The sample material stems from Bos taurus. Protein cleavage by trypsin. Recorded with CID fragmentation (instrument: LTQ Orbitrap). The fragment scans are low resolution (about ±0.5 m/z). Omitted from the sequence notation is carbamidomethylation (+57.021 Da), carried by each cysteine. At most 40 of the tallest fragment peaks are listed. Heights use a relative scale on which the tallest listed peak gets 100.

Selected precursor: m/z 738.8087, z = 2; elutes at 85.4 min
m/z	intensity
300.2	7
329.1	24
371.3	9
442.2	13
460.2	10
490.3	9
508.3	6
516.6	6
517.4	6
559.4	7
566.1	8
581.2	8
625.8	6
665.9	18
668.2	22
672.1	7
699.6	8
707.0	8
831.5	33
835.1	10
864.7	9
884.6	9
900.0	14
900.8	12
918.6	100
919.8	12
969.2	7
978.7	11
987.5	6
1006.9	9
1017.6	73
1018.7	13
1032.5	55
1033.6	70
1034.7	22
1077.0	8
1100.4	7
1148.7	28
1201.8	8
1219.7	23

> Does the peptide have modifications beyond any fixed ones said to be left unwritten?
No.

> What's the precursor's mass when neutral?
Computed: 1475.603 Da. Method: (m/z − 1.00728) × 2.

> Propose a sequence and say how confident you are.
CPAMVSYCMTTR (almost certain)

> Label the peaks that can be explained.
329.1 is b3 | 442.2 is b4-H2O | 460.2 is b4 | 490.3 is y4-H2O | 508.3 is y4 | 559.4 is b5 | 566.1 is y9-H2O^2 | 668.2 is y5 | 831.5 is y6 | 918.6 is y7 | 919.8 is y7 M+1 | 1017.6 is y8 | 1018.7 is y8 M+1 | 1100.4 is b9 | 1148.7 is y9 | 1201.8 is b10 or y10-H2O | 1219.7 is y10